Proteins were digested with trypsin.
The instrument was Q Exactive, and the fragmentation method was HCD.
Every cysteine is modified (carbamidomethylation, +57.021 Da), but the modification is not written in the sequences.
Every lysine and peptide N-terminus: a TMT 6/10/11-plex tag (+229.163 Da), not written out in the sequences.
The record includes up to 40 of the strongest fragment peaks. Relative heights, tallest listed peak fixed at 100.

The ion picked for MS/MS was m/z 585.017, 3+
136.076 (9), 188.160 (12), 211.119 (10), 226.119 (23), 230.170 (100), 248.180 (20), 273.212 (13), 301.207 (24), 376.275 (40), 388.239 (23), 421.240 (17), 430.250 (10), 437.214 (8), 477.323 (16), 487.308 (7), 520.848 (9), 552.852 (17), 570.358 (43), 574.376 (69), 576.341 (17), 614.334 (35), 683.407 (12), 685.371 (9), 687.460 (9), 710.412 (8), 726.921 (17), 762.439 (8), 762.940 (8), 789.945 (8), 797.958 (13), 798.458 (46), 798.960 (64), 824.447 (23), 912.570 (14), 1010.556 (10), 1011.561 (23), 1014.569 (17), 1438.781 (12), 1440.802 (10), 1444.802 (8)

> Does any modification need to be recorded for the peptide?
No reportable modification.

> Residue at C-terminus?
The residue is lysine (K).

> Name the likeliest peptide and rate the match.
#1 ASPEARPQIPTK (high, 99%)

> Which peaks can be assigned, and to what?
int. PQ at 226.119, whole tag at 230.170, a1+ at 273.212, b1+ at 301.207, y1+ at 376.275, b2+ at 388.239, b6++ at 421.240, y2+ at 477.323, y8++ at 570.358, y3+ at 574.376, b4+ at 614.334, y10++ at 683.407, b5+ at 685.371, y4+ at 687.460, y11++ at 726.921, b6-NH3+ at 824.447, y6+ at 912.570

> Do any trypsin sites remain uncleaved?
No site was missed.